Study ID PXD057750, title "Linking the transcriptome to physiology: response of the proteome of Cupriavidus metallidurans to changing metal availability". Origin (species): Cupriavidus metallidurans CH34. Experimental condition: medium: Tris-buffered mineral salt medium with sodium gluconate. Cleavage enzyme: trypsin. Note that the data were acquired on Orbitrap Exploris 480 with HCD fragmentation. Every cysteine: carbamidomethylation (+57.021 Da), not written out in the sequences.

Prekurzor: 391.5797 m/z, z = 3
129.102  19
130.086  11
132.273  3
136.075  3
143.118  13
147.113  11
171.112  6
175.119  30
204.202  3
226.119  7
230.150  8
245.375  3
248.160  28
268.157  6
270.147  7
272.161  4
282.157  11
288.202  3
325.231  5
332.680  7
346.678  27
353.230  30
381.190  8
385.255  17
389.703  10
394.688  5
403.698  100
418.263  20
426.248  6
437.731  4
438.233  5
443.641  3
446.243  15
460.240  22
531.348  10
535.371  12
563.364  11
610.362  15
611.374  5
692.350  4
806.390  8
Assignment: RPVPLPQPLR - 0.98
Modified residues: none | Calculated monoisotopic mass: 1171.7190 Da | Mass error: -1.4 ppm | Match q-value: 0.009 | From protein: Thioesterase superfamily (Rmet_1202, Q1LP38) | Observed mass: 1171.717 Da
Fragment matches:
| m/z | ion |
|---|---|
| 175.119 | y1 |
| 288.202 | y2 |
| 325.231 | a3 |
| 353.230 | b3 |
| 385.255 | y3 |
| 535.371 | a5 |
| 563.364 | b5 |
| 610.362 | y5 |
Likely co-fragmented peptide: RPATHENLLLGITK [z=4] - y1 147.113, y2 248.160, y4 418.263, b4 426.248, y5 531.348, b6 692.350, b7 806.390